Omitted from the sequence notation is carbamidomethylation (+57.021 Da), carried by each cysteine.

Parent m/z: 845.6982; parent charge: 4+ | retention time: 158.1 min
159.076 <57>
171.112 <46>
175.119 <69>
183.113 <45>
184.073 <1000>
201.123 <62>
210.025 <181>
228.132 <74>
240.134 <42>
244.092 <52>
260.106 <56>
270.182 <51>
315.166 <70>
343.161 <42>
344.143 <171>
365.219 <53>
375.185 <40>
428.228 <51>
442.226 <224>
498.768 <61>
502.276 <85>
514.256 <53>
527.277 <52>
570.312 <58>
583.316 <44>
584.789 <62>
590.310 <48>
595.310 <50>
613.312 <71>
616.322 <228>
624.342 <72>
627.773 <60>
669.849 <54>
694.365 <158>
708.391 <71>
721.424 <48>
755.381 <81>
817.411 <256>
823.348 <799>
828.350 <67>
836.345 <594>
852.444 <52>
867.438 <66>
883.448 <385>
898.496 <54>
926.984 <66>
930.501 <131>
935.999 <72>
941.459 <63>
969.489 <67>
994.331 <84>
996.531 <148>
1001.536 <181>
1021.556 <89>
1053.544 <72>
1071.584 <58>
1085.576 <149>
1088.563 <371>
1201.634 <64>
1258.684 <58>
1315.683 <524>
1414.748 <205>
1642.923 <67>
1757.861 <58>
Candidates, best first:
1) KHGSTIM[Oxidation]GAIGNAVGVIDDLVGGLSALSDLHAFK | probable
Precursor error: +0.9 ppm | Protein's organism: Salmo salar | Order not shown by the fragments: K1-I6, M7-V16, D18-L20, S28-L30, A32-K34
Annotated peaks: 1315.683 is y13; 1088.563 is y10; 817.411 is y7; 1414.748 is y14; 1001.536 is y9; 344.143 is int IDD; 930.501 is y8; 502.276 is y4; 755.381 is b16++; 228.132 is int AVG; 624.342 is b6; 935.999 is y18++; 315.166 is int GGLS; 926.984 is y18-H2O++; 1201.634 is y11; 1258.684 is y12; 1757.861 is y17; 365.219 is y3; 270.182 is int GVI; 183.113 is y3++

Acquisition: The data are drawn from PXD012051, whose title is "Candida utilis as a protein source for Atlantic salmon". Material from Salmo salar was analysed. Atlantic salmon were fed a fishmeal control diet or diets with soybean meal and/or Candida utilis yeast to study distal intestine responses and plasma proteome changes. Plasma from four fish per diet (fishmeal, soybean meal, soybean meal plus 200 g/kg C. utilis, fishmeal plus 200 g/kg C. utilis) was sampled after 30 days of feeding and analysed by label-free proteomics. Conditions of this sample: material: blood plasma. Enzymatic digestion was performed using trypsin. Measured on Q Exactive.